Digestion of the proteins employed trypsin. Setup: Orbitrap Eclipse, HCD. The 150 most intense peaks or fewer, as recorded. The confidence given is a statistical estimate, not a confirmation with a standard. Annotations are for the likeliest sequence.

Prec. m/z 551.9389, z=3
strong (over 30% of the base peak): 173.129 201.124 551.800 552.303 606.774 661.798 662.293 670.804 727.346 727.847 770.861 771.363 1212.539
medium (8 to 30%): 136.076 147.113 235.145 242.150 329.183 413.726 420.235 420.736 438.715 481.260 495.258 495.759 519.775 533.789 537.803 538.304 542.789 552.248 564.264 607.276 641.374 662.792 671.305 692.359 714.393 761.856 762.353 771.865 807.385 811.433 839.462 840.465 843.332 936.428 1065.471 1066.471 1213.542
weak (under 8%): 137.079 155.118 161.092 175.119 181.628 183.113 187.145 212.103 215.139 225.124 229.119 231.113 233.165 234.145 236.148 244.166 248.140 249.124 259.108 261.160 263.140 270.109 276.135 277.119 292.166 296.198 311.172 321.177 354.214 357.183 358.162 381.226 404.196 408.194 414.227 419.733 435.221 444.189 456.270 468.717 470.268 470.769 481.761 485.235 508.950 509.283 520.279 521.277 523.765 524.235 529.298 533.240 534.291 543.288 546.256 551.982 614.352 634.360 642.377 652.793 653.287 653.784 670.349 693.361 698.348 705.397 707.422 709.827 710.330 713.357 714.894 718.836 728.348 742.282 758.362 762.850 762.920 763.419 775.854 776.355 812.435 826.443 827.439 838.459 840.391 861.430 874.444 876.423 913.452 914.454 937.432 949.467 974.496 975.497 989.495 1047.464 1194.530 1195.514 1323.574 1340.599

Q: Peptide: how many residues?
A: 14 residues.

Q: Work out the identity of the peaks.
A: 147.11 y1 | 161.09 y3(2+) | 173.13 a2 | 183.11 b2-18 | 201.12 b2 | 234.15 y2 | 242.15 internal LQ | 248.14 internal QF-28 | 249.12 internal FE-28 | 259.11 internal FE-18 | 276.14 internal QF | 277.12 internal FE | 296.20 b3-18 | 311.17 internal SLQ-18 | 321.18 y3 | 329.18 internal SLQ | 404.20 y7(2+) | 435.22 y4 | 468.72 y8(2+) | 485.24 y12(3+) | 524.24 y9-18(2+) | 533.24 y9(2+) | 564.26 y5 | 606.77 y10(2+) | 607.28 y10(2+) M+1 | 661.80 y11-18(2+) | 662.29 y11-17(2+) | 662.79 y11-17(2+) M+1 | 670.80 y11(2+) | 671.31 y11(2+) M+1 | 692.36 y6 | 693.36 y6 M+1 | 718.84 y12-17(2+) | 727.35 y12(2+) | 727.85 y12(2+) M+1 | 728.35 y12(2+) M+2 | 761.86 y13-18(2+) | 762.35 y13-17(2+) | 762.85 y13-17(2+) M+1 | 770.86 y13(2+) | 771.36 y13(2+) M+1 | 771.87 y13(2+) M+2 | 807.39 y7 | 936.43 y8 | 937.43 y8 M+1 | 1047.46 y9-18 | 1065.47 y9 | 1066.47 y9 M+1 | 1194.53 y10-18 | 1195.51 y10-17 | 1212.54 y10 | 1213.54 y10 M+1 | 1323.57 y11-17 | 1340.60 y11

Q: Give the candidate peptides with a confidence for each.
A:
1. LSLQFEEDKENSSK (confidence 0.99)